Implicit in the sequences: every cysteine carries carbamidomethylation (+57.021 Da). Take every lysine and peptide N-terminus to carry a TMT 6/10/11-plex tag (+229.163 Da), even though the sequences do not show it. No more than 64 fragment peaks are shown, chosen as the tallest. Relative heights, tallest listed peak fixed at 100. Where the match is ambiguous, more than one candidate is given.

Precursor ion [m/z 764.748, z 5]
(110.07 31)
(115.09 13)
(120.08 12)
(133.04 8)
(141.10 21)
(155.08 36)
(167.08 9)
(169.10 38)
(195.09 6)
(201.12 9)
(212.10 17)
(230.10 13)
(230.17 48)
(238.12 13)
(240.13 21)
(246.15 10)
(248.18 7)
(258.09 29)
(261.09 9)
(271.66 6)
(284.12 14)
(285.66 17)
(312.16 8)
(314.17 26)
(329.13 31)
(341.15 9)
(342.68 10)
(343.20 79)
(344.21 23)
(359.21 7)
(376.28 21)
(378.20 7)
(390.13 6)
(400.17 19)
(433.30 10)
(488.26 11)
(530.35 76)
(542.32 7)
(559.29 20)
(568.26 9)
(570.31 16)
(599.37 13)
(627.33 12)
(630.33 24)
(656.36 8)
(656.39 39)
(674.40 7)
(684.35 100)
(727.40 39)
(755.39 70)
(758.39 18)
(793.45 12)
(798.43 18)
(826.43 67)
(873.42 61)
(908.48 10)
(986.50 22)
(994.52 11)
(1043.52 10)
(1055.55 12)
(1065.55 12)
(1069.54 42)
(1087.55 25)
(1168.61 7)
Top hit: none found

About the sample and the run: organism=Mus musculus. Experimental condition: strain: C57BL/6J; material: pancreatic islets.